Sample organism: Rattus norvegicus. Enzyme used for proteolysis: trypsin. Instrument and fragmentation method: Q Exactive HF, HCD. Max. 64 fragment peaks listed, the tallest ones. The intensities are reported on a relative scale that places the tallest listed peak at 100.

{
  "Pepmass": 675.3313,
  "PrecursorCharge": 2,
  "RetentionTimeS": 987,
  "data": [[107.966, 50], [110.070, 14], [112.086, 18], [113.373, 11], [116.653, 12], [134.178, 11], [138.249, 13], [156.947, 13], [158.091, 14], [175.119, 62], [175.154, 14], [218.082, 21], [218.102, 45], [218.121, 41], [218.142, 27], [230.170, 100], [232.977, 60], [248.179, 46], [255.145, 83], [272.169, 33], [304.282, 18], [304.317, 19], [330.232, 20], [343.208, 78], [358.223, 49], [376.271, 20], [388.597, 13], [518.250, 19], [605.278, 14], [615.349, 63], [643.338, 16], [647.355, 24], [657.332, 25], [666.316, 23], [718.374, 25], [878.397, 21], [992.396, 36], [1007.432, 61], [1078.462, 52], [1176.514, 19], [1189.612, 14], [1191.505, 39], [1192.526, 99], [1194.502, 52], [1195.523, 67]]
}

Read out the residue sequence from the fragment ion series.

Precursor (2+) at m/z 675.3313: neutral mass 1348.648 Da.

y ladder (C-terminus first), start = water + proton (19.018):
y1 175.119: +156.101 = R
y2 272.169: +97.050 = P
y3 343.208: +71.039 = A
From the end of the y ladder to the whole peptide (MH+): 1006.45 = a stretch of undetermined residues

b series read N-terminus first; origin at a proton (1.007):
b1 358.223: +357.216 = Q with the terminal +229.16
b2 518.250: +160.027 = C(+57.02)
b3 605.278: +87.028 = S
b4 718.374: +113.096 = L/I
b5 878.397: +160.023 = C(+57.02)
b6 1007.432: +129.035 = E
b7 1078.462: +71.030 = A
Spacing between the final b ion and MH+ minus water: 253.18 = a stretch of undetermined residues

The matching sequence is [+229.1629]-QC[+57.0215]SIC[+57.0215]EAPR, which has a calculated mass of 1348.643 Da. The steps do not tell L from I, so the letters chosen there are not shown by the ladders.

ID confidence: 99%
Annotation: y2-17 at 255.145 | y3 at 343.208 | y1 at 175.119 | b6 at 1007.432 | b7 at 1078.462 | b1 at 358.223 | y2 at 272.169 | b4 at 718.374 | precursor-18(2+) at 666.316 | b5 at 878.397 | a1 at 330.232 | b2 at 518.250 | imm. R-17 at 112.086 | b3 at 605.278 | y1-17 at 158.091